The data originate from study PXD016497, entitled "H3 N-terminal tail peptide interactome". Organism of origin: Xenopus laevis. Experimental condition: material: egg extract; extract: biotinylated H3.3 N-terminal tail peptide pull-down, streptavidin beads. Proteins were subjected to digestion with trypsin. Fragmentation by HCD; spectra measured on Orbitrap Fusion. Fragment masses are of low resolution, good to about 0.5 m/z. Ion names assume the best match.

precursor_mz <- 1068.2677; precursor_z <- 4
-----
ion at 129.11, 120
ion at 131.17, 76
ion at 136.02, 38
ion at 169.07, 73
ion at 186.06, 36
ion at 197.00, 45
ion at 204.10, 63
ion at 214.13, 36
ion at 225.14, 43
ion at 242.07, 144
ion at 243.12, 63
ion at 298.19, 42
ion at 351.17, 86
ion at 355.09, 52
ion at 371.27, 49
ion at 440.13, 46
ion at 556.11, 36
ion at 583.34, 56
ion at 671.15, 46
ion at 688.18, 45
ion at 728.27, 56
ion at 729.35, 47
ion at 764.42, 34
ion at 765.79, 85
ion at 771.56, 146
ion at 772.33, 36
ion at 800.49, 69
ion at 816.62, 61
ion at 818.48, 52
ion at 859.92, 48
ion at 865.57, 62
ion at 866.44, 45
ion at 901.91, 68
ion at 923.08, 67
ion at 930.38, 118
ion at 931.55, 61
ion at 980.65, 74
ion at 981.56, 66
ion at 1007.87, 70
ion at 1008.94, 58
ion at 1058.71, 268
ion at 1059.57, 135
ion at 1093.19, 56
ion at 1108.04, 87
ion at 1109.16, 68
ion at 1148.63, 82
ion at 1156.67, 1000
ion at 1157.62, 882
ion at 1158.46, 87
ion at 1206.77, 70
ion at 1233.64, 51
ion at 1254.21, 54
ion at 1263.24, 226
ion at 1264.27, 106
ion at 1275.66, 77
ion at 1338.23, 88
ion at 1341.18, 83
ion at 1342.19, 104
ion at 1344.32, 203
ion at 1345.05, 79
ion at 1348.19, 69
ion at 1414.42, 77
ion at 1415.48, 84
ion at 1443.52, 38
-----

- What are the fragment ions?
  204.10 y2 +GK; 351.17 y3 +F; 728.27 y6 +FTE; 764.42 y13^2; 865.57 y15^2 +AM; 923.08 y16^2 +D; 1058.71 y19^2 +TGI; 1108.04 y20^2 +V; 1156.67 y21^2 +P; 771.56 y21^3; 1263.24 y23^2 +NV; 1341.18 y25^2 +GV; 242.07 b2 +LQ; 371.27 b3 +E; 688.18 b6 +DSD; 930.38 b8 +LE; 129.11 y1-H2O; 225.14 b2-NH3; 671.15 b6-NH3; 214.13 a2; 931.55 b8 M+1

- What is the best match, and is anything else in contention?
  LQEDSDLELAKEAFGVNVPVTGIDAMNPSTREDFTEFGK, 99%

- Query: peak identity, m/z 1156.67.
  Peak m/z 1156.67 -> y21^2: the last 21 residues (PVTGIDAMNPSTREDFTEFGK), charge 2+.

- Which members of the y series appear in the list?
  y2, y3, y6, y13, y15, y16, y19, y20, y21, y23 and y25.